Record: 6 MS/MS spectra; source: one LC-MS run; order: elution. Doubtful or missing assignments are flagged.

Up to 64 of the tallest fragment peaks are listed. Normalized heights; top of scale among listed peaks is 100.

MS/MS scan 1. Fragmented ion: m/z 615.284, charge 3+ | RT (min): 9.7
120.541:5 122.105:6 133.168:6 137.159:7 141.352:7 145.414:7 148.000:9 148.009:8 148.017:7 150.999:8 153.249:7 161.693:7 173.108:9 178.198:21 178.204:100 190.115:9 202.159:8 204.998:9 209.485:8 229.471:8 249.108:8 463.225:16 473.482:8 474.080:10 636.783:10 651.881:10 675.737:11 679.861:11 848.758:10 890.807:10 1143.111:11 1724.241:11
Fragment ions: nothing assigned
Peptide call: none found
Measured neutral mass: 1842.830 Da

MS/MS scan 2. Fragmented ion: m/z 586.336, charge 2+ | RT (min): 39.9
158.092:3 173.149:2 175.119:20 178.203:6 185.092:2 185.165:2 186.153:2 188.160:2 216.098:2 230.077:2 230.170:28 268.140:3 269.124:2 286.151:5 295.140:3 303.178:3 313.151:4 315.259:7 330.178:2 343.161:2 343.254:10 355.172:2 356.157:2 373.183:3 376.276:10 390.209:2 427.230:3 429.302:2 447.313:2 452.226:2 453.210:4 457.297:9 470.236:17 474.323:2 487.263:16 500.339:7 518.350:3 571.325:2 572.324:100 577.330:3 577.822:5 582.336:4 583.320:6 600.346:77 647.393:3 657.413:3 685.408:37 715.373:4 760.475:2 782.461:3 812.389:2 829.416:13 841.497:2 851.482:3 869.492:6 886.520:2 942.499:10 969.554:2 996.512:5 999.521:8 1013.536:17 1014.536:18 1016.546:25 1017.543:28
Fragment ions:
* 175.119 = y1
* 303.178 = y2
* 390.209 = y3
* 600.346 = y5
* 572.324 = b3
* 782.461 = b5
* 869.492 = b6
* 158.092 = y1-NH3
* 286.151 = y2-NH3
* 373.183 = y3-NH3
* 582.336 = y5-H2O
* 583.320 = y5-NH3
* 851.482 = b6-H2O
* 841.497 = a6
* 577.330 = precursor-H2O^2
* 577.822 = precursor-NH3^2
* 216.098 = int. SQ
* 230.170 = tag ion
Peptide call: [TMT6plex]-VENPLSQR (prob. 0.45)
Measured neutral mass: 1170.657 Da

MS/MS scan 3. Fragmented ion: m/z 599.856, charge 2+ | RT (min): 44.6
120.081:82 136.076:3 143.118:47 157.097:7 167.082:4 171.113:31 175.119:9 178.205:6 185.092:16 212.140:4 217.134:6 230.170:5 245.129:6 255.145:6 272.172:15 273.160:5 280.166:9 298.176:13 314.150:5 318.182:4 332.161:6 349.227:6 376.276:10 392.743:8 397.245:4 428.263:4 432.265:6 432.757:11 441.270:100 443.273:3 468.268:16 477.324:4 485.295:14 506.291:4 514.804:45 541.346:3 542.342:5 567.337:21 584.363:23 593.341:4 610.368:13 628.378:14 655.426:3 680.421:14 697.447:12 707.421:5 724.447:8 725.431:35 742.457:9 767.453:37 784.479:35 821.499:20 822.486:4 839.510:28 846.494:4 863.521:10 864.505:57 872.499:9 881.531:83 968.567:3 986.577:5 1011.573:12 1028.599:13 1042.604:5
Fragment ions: nothing assigned
Peptide call: no reliable match
Measured neutral mass: 1197.697 Da

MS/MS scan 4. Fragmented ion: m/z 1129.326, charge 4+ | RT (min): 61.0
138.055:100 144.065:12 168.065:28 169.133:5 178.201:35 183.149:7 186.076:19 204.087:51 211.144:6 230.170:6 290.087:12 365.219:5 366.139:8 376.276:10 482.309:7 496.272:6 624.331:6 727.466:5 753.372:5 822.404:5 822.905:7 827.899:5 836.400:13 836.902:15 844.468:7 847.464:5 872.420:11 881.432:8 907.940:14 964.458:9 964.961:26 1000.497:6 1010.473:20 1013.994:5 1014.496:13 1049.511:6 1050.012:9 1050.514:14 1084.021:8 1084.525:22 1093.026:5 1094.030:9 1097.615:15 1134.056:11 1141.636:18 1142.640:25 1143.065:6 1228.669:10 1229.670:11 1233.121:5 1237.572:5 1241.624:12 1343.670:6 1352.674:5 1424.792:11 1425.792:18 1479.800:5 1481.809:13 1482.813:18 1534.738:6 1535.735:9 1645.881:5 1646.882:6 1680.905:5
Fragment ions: nothing assigned
Peptide call: no reliable match
Measured neutral mass: 4513.275 Da

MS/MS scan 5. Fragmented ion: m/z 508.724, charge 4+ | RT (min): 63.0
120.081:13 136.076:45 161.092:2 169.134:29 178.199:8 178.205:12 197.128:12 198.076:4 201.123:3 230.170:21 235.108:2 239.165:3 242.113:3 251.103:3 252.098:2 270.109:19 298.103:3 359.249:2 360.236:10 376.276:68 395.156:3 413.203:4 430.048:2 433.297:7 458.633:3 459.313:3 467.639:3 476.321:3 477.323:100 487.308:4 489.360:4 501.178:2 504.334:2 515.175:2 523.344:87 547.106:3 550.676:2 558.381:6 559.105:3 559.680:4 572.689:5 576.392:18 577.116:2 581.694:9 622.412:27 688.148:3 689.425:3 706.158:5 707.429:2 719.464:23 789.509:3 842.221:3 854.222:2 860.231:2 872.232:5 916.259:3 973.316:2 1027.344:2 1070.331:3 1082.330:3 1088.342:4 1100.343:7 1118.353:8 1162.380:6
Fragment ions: nothing assigned
Peptide call: unknown
Measured neutral mass: 2030.867 Da

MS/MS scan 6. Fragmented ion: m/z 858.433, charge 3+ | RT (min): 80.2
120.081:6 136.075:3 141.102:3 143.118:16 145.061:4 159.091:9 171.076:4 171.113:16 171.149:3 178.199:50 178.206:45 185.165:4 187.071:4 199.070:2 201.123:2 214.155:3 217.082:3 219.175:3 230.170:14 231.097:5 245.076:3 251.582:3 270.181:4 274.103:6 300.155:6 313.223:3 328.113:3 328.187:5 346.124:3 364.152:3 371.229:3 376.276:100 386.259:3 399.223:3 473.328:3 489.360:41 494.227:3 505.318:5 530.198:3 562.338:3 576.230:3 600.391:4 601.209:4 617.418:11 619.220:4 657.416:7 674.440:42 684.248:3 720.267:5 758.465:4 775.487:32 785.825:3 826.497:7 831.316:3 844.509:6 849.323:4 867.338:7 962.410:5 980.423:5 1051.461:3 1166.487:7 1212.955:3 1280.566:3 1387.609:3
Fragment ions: nothing assigned
Peptide call: not identified
Measured neutral mass: 2572.277 Da

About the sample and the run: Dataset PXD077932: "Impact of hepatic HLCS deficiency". Sample from Mus musculus. Proteolytic enzyme: trypsin. These are HCD spectra acquired on Orbitrap Fusion Lumos.